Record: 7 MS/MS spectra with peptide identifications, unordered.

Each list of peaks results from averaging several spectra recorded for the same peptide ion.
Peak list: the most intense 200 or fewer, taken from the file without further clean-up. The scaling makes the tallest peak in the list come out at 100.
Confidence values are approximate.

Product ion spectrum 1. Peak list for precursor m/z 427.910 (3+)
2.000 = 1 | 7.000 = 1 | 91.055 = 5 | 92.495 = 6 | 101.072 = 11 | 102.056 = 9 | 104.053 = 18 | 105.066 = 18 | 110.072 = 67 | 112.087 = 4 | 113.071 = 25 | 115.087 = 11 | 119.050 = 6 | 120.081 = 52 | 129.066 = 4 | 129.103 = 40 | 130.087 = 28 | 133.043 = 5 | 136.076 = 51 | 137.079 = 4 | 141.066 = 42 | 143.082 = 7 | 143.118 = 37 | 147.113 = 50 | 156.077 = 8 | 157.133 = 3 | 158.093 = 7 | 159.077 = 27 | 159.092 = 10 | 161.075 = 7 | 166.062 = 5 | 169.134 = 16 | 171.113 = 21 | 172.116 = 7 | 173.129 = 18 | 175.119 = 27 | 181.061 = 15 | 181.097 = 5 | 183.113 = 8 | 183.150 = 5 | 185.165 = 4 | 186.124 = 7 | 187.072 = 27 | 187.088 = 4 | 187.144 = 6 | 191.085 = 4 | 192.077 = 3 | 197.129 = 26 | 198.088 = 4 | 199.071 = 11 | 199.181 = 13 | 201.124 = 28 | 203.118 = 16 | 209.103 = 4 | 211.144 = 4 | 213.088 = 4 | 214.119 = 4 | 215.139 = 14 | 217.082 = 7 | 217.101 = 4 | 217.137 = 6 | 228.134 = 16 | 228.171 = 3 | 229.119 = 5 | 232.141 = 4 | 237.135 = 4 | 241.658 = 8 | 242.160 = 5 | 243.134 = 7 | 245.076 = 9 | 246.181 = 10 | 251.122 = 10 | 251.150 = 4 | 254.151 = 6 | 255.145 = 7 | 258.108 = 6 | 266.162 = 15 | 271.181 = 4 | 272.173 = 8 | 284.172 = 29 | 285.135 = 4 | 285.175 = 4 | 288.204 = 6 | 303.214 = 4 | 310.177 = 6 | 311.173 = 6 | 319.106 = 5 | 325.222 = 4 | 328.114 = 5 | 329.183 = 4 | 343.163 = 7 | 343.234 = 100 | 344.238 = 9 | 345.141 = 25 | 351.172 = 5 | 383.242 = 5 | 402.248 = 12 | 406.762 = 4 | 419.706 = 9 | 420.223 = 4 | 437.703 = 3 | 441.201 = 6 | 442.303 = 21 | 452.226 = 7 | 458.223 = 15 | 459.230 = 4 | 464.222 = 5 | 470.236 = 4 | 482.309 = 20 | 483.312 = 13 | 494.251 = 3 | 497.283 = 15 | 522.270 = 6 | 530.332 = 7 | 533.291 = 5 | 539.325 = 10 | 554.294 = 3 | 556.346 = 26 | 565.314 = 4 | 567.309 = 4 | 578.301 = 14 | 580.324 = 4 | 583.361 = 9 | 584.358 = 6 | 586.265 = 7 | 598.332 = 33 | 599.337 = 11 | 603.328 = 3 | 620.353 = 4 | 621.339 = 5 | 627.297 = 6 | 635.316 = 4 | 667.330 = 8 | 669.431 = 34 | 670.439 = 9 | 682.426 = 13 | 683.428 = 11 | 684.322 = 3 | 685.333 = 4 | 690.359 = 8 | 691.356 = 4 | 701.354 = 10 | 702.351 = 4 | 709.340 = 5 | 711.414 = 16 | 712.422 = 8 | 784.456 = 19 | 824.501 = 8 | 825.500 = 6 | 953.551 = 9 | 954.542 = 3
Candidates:
1) ISQELITNVHK (confidence 99%)
Peaks accounted for: 101.072 (imm. Q); 102.056 (imm. E); 110.072 (imm. H); 129.103 (y1-H2O); 130.087 (y1-NH3); 147.113 (y1); 173.129 (a2); 183.113 (b2-H2O); 201.124 (b2); 266.162 (y2-H2O); 284.172 (y2); 285.175 (y2 iso1); 311.173 (b3-H2O); 329.183 (b3); 345.141 (internal SQE); 351.172 (internal NVH); 383.242 (y3); 441.201 (b4-NH3); 452.226 (internal TNVH); 458.223 (b4); 459.230 (b4 iso1); 497.283 (y4); 580.324 (y5-H2O); 598.332 (y5); 599.337 (y5 iso1); 711.414 (y6); 712.422 (y6 iso1); 824.501 (y7); 825.500 (y7 iso1); 953.551 (y8); 954.542 (y8 iso1)

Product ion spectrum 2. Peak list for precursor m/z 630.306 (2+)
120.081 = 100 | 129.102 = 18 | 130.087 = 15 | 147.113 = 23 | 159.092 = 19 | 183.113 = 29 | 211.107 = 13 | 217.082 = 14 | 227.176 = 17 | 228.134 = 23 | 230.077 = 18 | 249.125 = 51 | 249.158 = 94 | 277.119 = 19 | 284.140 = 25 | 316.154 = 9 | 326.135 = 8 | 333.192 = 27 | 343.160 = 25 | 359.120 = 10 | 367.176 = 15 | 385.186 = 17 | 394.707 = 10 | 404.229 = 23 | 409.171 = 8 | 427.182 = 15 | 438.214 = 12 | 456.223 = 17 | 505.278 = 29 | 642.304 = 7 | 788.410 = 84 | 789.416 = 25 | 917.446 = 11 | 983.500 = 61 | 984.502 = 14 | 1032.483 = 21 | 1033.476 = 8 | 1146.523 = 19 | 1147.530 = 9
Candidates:
1) INDEPWTAWK (confidence 99%)
Peaks accounted for: 129.102 (y1-H2O); 130.087 (y1-NH3); 147.113 (y1); 159.092 (imm. W); 211.107 (b2-NH3); 228.134 (b2); 326.135 (b3-NH3); 333.192 (y2); 343.160 (b3); 359.120 (internal NDE); 367.176 (internal PWT-H2O); 385.186 (internal PWT); 394.707 (y6++); 404.229 (y3); 456.223 (internal PWTA); 505.278 (y4); 642.304 (internal PWTAW); 788.410 (y6); 789.416 (y6 iso1); 917.446 (y7); 1032.483 (y8); 1033.476 (y8 iso1); 1146.523 (y9); 1147.530 (y9 iso1)

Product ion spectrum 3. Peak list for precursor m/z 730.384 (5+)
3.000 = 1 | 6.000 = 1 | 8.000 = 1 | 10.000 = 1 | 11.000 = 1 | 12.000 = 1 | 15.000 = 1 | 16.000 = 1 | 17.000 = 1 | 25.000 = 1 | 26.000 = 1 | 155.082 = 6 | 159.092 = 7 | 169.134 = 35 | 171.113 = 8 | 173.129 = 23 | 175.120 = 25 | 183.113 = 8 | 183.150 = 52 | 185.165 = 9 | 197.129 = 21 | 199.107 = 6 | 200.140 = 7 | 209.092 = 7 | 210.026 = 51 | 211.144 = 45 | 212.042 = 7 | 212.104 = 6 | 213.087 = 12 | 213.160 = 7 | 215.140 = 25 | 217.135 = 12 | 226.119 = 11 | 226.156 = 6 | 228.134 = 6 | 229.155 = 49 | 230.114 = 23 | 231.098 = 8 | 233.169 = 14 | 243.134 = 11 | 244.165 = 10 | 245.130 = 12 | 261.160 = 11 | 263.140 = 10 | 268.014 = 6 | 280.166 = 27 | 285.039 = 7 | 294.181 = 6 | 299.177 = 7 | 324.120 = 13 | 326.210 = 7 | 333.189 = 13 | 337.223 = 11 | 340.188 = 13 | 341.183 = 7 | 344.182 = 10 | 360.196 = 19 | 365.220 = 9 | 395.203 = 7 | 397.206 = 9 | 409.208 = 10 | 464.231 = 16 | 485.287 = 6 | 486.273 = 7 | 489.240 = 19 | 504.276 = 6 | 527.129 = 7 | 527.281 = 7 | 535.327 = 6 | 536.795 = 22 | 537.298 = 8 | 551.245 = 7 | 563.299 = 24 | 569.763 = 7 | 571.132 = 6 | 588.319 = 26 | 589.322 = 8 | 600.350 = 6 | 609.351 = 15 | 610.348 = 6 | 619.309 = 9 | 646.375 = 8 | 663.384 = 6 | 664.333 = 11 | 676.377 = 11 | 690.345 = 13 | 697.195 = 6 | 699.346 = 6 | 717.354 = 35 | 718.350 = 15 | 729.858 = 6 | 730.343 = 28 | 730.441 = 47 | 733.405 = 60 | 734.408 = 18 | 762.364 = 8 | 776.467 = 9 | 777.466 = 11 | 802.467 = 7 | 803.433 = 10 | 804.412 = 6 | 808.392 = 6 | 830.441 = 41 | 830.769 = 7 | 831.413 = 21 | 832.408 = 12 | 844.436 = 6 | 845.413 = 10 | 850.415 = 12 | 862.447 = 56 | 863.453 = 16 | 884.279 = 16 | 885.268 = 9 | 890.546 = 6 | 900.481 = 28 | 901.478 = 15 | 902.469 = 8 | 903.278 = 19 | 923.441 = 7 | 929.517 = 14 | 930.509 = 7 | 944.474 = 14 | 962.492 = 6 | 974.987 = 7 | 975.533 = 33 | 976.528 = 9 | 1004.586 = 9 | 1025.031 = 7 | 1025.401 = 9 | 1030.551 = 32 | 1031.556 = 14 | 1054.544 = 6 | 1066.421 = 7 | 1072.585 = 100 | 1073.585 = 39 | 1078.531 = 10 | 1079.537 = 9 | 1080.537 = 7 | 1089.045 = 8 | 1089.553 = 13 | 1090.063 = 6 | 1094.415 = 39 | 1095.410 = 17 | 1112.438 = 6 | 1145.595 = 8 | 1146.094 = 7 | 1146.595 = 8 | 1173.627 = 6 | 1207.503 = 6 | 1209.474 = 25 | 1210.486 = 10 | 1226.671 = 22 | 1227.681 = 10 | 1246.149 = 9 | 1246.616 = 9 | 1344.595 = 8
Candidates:
1) IFTEDGVSIPVTVIEVEANRVTQVKDLANDGYR (confidence 90%)
Peaks accounted for: 175.120 (y1); 233.169 (a2); 261.160 (b2); 395.203 (y3); 690.345 (y12++); 762.364 (b7); 808.392 (y7); 923.441 (y8); 944.474 (b9-H2O); 962.492 (b9); 974.987 (y17++); 1089.045 (y19++); 1089.553 (y19++ iso1); 1090.063 (y19++ iso2); 1145.595 (y20++); 1146.094 (y20++ iso1); 1146.595 (y20++ iso2)

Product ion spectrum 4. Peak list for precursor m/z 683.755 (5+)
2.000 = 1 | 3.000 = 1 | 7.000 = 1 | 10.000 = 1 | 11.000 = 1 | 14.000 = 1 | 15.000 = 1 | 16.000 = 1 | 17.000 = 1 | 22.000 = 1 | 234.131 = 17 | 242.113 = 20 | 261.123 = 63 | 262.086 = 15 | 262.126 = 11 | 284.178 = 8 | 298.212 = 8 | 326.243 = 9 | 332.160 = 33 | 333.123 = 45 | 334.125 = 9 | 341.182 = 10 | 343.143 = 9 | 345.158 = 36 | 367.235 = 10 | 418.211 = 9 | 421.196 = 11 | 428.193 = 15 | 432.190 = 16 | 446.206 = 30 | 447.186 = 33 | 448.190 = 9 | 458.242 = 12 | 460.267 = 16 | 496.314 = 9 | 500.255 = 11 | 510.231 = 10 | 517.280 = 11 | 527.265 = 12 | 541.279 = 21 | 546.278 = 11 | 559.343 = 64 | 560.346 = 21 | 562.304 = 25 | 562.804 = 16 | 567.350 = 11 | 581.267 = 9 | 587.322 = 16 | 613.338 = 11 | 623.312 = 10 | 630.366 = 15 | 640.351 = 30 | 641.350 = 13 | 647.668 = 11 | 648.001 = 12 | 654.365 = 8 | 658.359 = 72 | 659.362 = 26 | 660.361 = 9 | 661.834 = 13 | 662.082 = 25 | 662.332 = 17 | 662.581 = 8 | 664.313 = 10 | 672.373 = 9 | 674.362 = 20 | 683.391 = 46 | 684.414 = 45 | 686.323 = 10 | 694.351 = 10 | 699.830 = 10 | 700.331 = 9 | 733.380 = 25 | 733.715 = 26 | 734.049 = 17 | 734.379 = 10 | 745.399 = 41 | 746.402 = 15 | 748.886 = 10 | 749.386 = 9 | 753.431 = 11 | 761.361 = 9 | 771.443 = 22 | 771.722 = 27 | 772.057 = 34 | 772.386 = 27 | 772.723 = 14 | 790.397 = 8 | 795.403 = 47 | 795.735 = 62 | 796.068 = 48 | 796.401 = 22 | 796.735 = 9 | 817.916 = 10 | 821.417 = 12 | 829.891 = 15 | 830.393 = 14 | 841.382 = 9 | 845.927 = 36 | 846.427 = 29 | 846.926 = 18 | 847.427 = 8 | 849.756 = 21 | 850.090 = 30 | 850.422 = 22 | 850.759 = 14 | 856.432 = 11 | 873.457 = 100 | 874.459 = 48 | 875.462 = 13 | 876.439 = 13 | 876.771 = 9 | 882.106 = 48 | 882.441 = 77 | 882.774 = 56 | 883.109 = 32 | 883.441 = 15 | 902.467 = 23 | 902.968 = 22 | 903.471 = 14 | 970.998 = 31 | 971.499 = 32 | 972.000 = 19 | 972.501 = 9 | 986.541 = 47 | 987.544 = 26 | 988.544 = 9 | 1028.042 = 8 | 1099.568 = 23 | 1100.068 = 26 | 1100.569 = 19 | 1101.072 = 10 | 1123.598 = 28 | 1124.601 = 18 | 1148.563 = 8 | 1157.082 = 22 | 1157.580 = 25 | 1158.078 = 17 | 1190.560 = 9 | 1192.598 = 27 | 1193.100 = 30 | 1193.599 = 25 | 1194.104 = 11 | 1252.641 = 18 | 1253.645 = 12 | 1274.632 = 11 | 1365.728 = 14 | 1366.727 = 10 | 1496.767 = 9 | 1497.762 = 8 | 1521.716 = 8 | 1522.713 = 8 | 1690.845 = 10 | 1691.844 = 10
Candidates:
1) ILVTC[Carbamidomethyl]ALPYAN[Deamidated]GSIHLGHMLEHIQADVWVR (confidence 99%)
Peaks accounted for: 261.123 (internal PY); 262.086 (internal TC[Carbamidomethyl]); 262.126 (internal PY iso1); 326.243 (b3); 332.160 (internal PYA); 333.123 (internal TC[Carbamidomethyl]A); 334.125 (internal TC[Carbamidomethyl]A iso1); 345.158 (internal C[Carbamidomethyl]AL); 432.190 (internal VTC[Carbamidomethyl]A); 446.206 (internal TC[Carbamidomethyl]AL); 447.186 (internal PYAN[Deamidated]); 448.190 (internal PYAN[Deamidated] iso1); 460.267 (y3); 500.255 (internal DVWV); 562.304 (y9++); 562.804 (y9++ iso1); 587.322 (b5); 630.366 (a6); 647.668 (y16+++); 648.001 (y16+++ iso1); 658.359 (b6); 659.362 (b6 iso1); 660.361 (b6 iso2); 674.362 (y5); 733.380 (y19+++); 733.715 (y19+++ iso1); 734.049 (y19+++ iso2); 734.379 (y19+++ iso3); 745.399 (y6); 746.402 (y6 iso1); 748.886 (y12++); 749.386 (y12++ iso1); 753.431 (b7-H2O); 771.443 (b7); 771.722 (y20+++); 772.057 (y20+++ iso1); 772.386 (y20+++ iso2); 772.723 (y20+++ iso3); 795.403 (y21+++); 795.735 (y21+++ iso1); 796.068 (y21+++ iso2); 796.401 (y21+++ iso3); 845.927 (y14++); 846.427 (y14++ iso1); 846.926 (y14++ iso2); 847.427 (y14++ iso3); 849.756 (y22+++); 850.090 (y22+++ iso1); 850.422 (y22+++ iso2); 850.759 (y22+++ iso3); 856.432 (y7-NH3); 873.457 (y7); 874.459 (y7 iso1); 875.462 (y7 iso2); 882.106 (y23+++); 882.441 (y23+++ iso1); 882.774 (y23+++ iso2); 883.109 (y23+++ iso3); 902.467 (y15++); 902.968 (y15++ iso1); 903.471 (y15++ iso2); 970.998 (y16++); 971.499 (y16++ iso1); 972.000 (y16++ iso2); 972.501 (y16++ iso3); 986.541 (y8); 987.544 (y8 iso1); 988.544 (y8 iso2); 1099.568 (y19++); 1100.068 (y19++ iso1); 1100.569 (y19++ iso2); 1101.072 (y19++ iso3); 1123.598 (y9); 1124.601 (y9 iso1); 1148.563 (y20-NH3++); 1157.082 (y20++); 1157.580 (y20++ iso1); 1158.078 (y20++ iso2); 1192.598 (y21++); 1193.100 (y21++ iso1); 1193.599 (y21++ iso2); 1194.104 (y21++ iso3); 1252.641 (y10); 1253.645 (y10 iso1); 1274.632 (b12); 1365.728 (y11); 1366.727 (y11 iso1); 1496.767 (y12); 1497.762 (y12 iso1); 1690.845 (y14); 1691.844 (y14 iso1)

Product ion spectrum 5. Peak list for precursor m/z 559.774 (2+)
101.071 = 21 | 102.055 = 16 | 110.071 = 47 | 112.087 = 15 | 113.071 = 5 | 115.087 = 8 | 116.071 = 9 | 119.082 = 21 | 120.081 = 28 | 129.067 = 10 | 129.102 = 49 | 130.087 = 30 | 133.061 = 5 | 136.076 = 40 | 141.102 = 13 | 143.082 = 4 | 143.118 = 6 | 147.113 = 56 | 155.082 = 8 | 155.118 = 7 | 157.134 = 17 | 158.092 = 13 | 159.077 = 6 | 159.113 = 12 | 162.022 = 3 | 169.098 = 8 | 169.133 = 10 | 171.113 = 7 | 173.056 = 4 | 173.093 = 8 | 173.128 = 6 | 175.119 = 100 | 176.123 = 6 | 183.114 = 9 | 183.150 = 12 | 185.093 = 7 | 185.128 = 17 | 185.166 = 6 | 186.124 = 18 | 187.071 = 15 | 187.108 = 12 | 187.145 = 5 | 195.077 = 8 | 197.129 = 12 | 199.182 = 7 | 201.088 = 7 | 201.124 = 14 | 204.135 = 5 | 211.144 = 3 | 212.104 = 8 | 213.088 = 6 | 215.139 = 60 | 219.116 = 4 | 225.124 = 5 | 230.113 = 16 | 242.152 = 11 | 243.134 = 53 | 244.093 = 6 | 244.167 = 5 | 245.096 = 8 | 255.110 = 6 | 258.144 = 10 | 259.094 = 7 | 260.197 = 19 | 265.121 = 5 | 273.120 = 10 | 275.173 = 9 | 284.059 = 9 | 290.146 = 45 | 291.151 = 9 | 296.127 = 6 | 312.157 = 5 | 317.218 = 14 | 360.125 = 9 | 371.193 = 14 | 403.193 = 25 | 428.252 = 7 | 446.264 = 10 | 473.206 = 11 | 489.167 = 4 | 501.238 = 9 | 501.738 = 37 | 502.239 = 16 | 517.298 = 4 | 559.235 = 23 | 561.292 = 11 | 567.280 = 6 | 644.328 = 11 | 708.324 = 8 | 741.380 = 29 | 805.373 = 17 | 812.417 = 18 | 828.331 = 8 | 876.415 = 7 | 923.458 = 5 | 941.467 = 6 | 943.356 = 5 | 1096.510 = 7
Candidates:
1) IEAPM[Oxidation]DEGLK (confidence 99%)
Peaks accounted for: 102.055 (imm. E); 129.102 (y1-H2O); 130.087 (y1-NH3); 147.113 (y1); 215.139 (a2); 225.124 (b2-H2O); 243.134 (b2); 260.197 (y2); 317.218 (y3); 360.125 (internal PM[Oxidation]D); 371.193 (y7-CH4SO++); 403.193 (y7++); 428.252 (y4-H2O); 446.264 (y4); 489.167 (internal PM[Oxidation]DE); 644.328 (y6-CH4SO); 708.324 (y6); 741.380 (y7-CH4SO); 805.373 (y7); 812.417 (y8-CH4SO); 876.415 (y8); 941.467 (y9-CH4SO)

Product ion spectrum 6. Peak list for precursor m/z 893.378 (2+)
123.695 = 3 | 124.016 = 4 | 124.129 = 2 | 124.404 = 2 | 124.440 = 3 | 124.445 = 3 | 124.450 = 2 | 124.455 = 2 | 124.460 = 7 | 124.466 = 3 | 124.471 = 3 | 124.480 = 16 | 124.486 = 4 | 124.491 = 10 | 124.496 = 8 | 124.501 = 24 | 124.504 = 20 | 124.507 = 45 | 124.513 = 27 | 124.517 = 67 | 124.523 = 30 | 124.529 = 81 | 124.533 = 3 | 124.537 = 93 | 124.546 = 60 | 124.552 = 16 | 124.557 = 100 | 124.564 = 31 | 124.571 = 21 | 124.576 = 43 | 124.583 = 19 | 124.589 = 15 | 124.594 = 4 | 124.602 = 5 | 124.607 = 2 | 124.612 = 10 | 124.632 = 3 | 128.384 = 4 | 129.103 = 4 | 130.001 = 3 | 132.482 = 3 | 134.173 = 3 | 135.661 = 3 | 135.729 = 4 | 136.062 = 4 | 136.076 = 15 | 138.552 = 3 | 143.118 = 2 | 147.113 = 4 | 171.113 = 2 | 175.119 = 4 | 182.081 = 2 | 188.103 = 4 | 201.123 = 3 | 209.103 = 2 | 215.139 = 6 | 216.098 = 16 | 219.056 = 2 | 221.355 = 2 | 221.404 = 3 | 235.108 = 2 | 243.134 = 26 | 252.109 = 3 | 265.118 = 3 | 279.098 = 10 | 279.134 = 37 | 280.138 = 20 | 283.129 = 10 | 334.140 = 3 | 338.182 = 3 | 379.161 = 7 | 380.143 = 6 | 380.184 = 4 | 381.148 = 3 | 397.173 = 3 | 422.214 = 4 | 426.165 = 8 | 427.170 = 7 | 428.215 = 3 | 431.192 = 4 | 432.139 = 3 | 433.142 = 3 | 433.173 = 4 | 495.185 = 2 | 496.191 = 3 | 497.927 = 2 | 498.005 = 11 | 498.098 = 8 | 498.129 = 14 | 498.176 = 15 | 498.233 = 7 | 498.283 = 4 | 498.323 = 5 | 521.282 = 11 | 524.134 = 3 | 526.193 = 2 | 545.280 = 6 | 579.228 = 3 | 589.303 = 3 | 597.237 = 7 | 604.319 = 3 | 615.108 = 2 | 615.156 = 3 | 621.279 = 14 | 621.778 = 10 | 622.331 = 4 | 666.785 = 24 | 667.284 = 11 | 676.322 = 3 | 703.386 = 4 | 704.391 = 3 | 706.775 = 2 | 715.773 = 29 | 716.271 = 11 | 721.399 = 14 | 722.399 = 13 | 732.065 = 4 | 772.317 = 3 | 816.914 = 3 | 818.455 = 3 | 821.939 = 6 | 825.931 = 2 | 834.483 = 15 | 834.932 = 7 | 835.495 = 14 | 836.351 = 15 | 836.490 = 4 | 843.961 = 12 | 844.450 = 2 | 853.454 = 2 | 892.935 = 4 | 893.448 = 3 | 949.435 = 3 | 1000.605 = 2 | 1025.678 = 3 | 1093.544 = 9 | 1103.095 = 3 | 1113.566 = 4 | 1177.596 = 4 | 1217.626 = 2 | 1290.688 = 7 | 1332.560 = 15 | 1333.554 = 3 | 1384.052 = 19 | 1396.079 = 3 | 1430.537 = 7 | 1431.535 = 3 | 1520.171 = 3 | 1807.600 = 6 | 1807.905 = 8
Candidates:
1) IEIPGC[Carbamidomethyl]S[Phospho]LC[Carbamidomethyl]MGNQAR (confidence 90%)
Peaks accounted for: 175.119 (y1); 215.139 (a2); 243.134 (b2); 545.280 (y5); 666.785 (y12-H3PO4++); 667.284 (y12-H3PO4++ iso1); 676.322 (y6); 715.773 (y12++); 716.271 (y12++ iso1); 772.317 (y13++); 836.351 (y7); 949.435 (y8); 1332.560 (y12-H3PO4); 1333.554 (y12-H3PO4 iso1); 1430.537 (y12); 1431.535 (y12 iso1)

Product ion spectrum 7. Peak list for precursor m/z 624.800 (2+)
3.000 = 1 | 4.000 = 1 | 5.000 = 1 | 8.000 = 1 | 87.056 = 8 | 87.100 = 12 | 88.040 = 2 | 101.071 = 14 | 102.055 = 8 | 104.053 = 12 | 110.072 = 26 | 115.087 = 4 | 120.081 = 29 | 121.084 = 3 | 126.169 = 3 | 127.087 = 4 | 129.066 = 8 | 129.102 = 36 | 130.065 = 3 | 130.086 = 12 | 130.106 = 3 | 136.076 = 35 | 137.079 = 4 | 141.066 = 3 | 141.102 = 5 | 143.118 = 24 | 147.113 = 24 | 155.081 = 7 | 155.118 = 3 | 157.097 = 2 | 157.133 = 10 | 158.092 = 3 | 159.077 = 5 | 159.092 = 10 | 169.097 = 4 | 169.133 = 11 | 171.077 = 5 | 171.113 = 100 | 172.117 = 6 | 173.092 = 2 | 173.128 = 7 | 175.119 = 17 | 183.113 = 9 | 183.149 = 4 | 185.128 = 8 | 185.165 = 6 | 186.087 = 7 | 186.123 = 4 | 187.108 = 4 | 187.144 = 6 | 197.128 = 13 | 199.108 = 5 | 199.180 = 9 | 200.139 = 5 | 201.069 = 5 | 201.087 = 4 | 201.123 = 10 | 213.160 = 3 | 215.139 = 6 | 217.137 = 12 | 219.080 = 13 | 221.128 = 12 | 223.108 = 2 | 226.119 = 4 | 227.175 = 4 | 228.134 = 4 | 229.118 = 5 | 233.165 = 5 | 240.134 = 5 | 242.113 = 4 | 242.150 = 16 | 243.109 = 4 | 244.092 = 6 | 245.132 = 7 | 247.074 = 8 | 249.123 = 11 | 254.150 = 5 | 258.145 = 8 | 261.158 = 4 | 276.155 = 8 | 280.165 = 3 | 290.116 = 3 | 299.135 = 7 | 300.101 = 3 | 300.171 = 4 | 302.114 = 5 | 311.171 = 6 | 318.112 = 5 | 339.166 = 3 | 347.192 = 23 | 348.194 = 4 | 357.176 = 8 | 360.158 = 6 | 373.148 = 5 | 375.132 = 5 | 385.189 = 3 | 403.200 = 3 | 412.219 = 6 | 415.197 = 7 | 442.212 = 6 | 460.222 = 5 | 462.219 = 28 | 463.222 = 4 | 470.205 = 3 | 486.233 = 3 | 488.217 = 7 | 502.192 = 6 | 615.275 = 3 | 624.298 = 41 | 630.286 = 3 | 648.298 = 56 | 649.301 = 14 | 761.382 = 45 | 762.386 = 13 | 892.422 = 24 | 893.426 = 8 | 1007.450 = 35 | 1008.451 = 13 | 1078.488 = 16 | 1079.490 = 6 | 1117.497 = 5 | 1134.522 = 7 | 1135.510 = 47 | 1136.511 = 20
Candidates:
1) IGAN[Deamidated]MIWDAEK (confidence 99%)
Peaks accounted for: 88.040 (imm. D); 101.071 (internal GA-CO); 102.055 (imm. E); 104.053 (imm. M); 129.066 (internal GA); 129.102 (y1-H2O); 130.086 (y1-NH3); 130.106 (y1-H2O iso1); 143.118 (a2); 147.113 (y1); 159.092 (imm. W); 171.113 (b2); 172.117 (b2 iso1); 173.092 (internal AE-CO); 201.087 (internal AE); 217.137 (internal MI-CO); 219.080 (internal N[Deamidated]M-CO); 242.150 (b3); 244.092 (internal GAN[Deamidated]); 245.132 (internal MI); 247.074 (internal N[Deamidated]M); 258.145 (y2-H2O); 276.155 (y2); 300.171 (internal IW); 302.114 (internal WD); 318.112 (internal AN[Deamidated]M); 339.166 (b4-H2O); 347.192 (y3); 348.194 (y3 iso1); 357.176 (b4); 360.158 (internal N[Deamidated]MI); 373.148 (internal WDA); 375.132 (internal GAN[Deamidated]M); 415.197 (internal IWD); 460.222 (a5); 462.219 (y4); 463.222 (y4 iso1); 470.205 (b5-H2O); 486.233 (internal IWDA); 488.217 (b5); 502.192 (internal WDAE); 630.286 (y5-H2O); 648.298 (y5); 649.301 (y5 iso1); 761.382 (y6); 762.386 (y6 iso1); 892.422 (y7); 893.426 (y7 iso1); 1007.450 (y8); 1008.451 (y8 iso1); 1078.488 (y9); 1079.490 (y9 iso1); 1117.497 (y10-H2O); 1135.510 (y10); 1136.511 (y10 iso1)

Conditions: Organism: Escherichia coli. These are HCD spectra.